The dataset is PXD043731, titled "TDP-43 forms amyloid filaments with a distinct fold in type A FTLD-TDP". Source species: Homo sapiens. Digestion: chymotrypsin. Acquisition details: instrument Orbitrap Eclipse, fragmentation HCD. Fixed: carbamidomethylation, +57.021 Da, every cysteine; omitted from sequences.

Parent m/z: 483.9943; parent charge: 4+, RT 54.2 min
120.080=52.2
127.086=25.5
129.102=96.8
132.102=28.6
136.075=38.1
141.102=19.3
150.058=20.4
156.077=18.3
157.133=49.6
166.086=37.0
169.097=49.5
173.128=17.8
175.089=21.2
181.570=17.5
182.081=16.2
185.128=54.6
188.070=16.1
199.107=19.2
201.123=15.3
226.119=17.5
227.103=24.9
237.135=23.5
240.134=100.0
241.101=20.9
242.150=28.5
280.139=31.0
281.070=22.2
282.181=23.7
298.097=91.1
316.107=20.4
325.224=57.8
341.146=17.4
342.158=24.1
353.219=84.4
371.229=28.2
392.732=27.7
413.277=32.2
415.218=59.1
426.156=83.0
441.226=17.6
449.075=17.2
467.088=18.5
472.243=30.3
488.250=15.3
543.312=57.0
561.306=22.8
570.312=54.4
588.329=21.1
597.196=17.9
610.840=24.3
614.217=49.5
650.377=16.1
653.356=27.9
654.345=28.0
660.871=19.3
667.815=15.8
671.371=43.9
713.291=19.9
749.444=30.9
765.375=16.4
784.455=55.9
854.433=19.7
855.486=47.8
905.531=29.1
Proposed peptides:
1) CHQMGVVHRDLKPENL [0.90]
Modified residues: only the fixed ones | Precursor mass error: +1.2 ppm | Explained intensity: 17% | Backbone bonds with an ion: 7 of 15 | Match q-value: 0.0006 | Cleavage: one end was not made by the enzyme | Order taken from the database: C1-H2, M4-G5, H8-K12, P13-N15
Matched peaks:
120.080=52.2 [unassigned]
127.086=25.5 [unassigned]
129.102=96.8 [unassigned]
132.102=28.6 [y1+]
136.075=38.1 [unassigned]
141.102=19.3 [unassigned]
150.058=20.4 [unassigned]
156.077=18.3 [unassigned]
157.133=49.6 [unassigned]
166.086=37.0 [unassigned]
169.097=49.5 [unassigned]
173.128=17.8 [unassigned]
175.089=21.2 [unassigned]
181.570=17.5 [unassigned]
182.081=16.2 [unassigned]
185.128=54.6 [unassigned]
188.070=16.1 [unassigned]
199.107=19.2 [unassigned]
201.123=15.3 [unassigned]
226.119=17.5 [unassigned]
227.103=24.9 [unassigned]
237.135=23.5 [unassigned]
240.134=100.0 [unassigned]
241.101=20.9 [unassigned]
242.150=28.5 [unassigned]
280.139=31.0 [unassigned]
281.070=22.2 [unassigned]
282.181=23.7 [unassigned]
298.097=91.1 [b2+]
316.107=20.4 [unassigned]
325.224=57.8 [unassigned]
341.146=17.4 [unassigned]
342.158=24.1 [unassigned]
353.219=84.4 [unassigned]
371.229=28.2 [unassigned]
392.732=27.7 [unassigned]
413.277=32.2 [unassigned]
415.218=59.1 [unassigned]
426.156=83.0 [b3+]
441.226=17.6 [unassigned]
449.075=17.2 [unassigned]
467.088=18.5 [unassigned]
472.243=30.3 [y4+]
488.250=15.3 [unassigned]
543.312=57.0 [unassigned]
561.306=22.8 [y9++]
570.312=54.4 [unassigned]
588.329=21.1 [unassigned]
597.196=17.9 [b5-NH3+]
610.840=24.3 [y10++]
614.217=49.5 [b5+]
650.377=16.1 [unassigned]
653.356=27.9 [unassigned]
654.345=28.0 [unassigned]
660.871=19.3 [unassigned]
667.815=15.8 [unassigned]
671.371=43.9 [unassigned]
713.291=19.9 [b6+]
749.444=30.9 [unassigned]
765.375=16.4 [unassigned]
784.455=55.9 [unassigned]
854.433=19.7 [unassigned]
855.486=47.8 [unassigned]
905.531=29.1 [unassigned]